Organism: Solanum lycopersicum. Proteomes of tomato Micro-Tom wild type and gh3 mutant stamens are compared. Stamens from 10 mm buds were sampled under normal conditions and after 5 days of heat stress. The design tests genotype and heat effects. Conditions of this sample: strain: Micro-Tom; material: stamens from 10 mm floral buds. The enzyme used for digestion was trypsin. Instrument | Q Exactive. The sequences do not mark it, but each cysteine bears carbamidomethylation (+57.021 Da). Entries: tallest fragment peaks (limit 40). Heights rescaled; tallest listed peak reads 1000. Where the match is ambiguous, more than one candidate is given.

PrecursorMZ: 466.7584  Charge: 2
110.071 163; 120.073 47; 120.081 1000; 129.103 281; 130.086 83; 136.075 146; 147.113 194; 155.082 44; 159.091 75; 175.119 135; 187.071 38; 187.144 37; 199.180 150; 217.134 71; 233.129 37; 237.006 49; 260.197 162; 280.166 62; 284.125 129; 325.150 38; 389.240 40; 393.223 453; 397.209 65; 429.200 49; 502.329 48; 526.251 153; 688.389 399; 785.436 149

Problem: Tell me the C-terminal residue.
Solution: Lysine, i.e. K.

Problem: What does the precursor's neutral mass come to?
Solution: 931.502 Da, the result of (m/z minus 1.00728) times 2.

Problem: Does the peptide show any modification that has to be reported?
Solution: Negative.

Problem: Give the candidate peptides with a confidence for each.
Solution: FPGELELK (0.99)

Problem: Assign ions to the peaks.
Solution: 147.113: y1; 260.197: y2; 389.240: y3; 502.329: y4; 688.389: y6; 785.436: y7; 393.223: y7++; 129.103: y1-H2O; 130.086: y1-NH3; 217.134: a2; 155.082: internal PG; 187.071: internal GE; 284.125: internal PGE; 397.209: internal PGEL; 429.200: internal GELE; 526.251: internal PGELE; 120.081: immonium F

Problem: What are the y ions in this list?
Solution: y1, y2, y3, y4, y6 and y7.

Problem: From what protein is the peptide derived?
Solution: SelT-like protein (A0A3Q7HXN6), residues 68 to 75.

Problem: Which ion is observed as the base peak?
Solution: m/z: 120.081 | Ion: immonium F | Description: the immonium ion of phenylalanine

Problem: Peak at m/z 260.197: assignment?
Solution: Ion: y2. m/z: 260.197. Corresponds to the last 2 residues (LK), charge 1+.